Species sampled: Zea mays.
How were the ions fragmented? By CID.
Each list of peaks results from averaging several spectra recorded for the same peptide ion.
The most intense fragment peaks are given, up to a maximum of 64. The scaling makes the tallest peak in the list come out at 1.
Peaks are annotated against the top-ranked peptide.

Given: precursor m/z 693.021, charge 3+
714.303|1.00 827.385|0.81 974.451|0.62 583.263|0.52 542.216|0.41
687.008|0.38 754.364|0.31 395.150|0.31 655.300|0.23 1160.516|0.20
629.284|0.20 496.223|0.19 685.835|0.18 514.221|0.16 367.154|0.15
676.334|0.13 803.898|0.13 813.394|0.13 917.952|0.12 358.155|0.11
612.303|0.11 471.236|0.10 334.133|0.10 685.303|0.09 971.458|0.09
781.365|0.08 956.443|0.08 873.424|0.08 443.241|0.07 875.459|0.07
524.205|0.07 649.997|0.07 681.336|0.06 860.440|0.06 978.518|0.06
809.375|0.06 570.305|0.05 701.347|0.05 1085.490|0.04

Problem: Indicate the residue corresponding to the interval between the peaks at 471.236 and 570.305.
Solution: Measured gap 99.069 versus residue mass 99.068: a match to valine (V).

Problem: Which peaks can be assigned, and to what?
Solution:
y6: 676.334
y7 +H: 813.394
y9 +SA: 971.458
y13(2+): 685.835
y14(2+) +H: 754.364
y15(2+) +V: 803.898
y16(2+) +L: 860.440
y17(2+) +D: 917.952
y17(3+): 612.303
y18(3+) +L: 649.997
b3 +ELD: 358.155
b4 +L: 471.236
b5 +V: 570.305
b9: 978.518
b13(2+): 701.347
b14(2+) +C[Carbamidomethyl]: 781.365
b16(2+) +IA: 873.424
a4: 443.241
prec-18(3+): 687.008

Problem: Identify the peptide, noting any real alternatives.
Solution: ELDLVHSIAQSAHC[Carbamidomethyl]IAQGK
Match probability: 99%